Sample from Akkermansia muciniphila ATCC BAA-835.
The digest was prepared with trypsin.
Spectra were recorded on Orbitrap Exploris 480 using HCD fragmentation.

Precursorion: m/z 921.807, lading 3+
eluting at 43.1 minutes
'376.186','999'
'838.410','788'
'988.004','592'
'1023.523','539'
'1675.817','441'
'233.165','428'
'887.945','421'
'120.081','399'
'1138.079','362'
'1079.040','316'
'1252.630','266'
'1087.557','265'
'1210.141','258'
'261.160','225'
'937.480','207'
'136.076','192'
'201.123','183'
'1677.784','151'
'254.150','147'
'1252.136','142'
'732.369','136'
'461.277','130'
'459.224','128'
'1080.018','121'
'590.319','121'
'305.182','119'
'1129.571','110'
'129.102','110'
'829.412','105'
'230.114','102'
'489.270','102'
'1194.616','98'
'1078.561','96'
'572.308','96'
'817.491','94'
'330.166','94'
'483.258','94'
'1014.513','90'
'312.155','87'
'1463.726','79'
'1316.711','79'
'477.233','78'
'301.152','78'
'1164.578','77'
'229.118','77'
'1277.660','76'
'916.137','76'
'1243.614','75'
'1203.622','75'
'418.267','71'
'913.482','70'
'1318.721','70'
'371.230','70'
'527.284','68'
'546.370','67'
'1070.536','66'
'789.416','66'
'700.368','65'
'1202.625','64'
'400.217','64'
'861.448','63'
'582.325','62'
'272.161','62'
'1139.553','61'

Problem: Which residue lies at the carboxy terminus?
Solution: K (lysine).

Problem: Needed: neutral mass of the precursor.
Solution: 2762.399 Da, the result of (m/z minus 1.00728) times 3.

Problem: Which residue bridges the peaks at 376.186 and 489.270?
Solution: Measured gap 113.084 versus residue mass 113.084: a match to leucine or isoleucine (L/I).

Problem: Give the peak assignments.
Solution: 120.081 -> immonium F, 129.102 -> y_1-H2O+, 201.123 -> y_4-NH3++, 229.118 -> LD internal, 230.114 -> TQ internal, 233.165 -> a_2+, 254.150 -> ATV-H2O internal, 261.160 -> b_2+, 272.161 -> ATV internal, 301.152 -> TQA internal, 305.182 -> y_3+, 312.155 -> VPD internal, 330.166 -> DLT internal, 371.230 -> ATVV internal, 376.186 -> b_3+, 400.217 -> QATV internal, 418.267 -> y_4+, 461.277 -> a_4+, 489.270 -> b_4+, 546.370 -> y_5+, 572.308 -> b_5-H2O+, 590.319 -> b_5+, 700.368 -> b_6-H2O+, 732.369 -> y_12++, 789.416 -> b_7+, 817.491 -> y_7+, 829.412 -> y_14-H2O++, 838.410 -> y_14++, 887.945 -> y_15++, 916.137 -> precursor-NH3+++, 937.480 -> y_16++, 988.004 -> y_17++, 1014.513 -> y_18-H2O++, 1023.523 -> y_18++, 1079.040 -> y_19-NH3++, 1087.557 -> y_19++, 1129.571 -> y_20-NH3++, 1138.079 -> y_20++, 1164.578 -> y_10+, 1194.616 -> y_21++, 1243.614 -> y_22-NH3++, 1252.136 -> y_22++, 1252.630 -> y_22++ M+1, 1277.660 -> y_11+, 1463.726 -> y_12+, 1675.817 -> y_14+

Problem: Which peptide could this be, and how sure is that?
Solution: FLDLTQATVVPDWLECDRDKLTGK (prob. 0.99)

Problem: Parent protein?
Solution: Small ribosomal subunit protein uS4 (rpsD, B2UNG3), residues 155 to 178.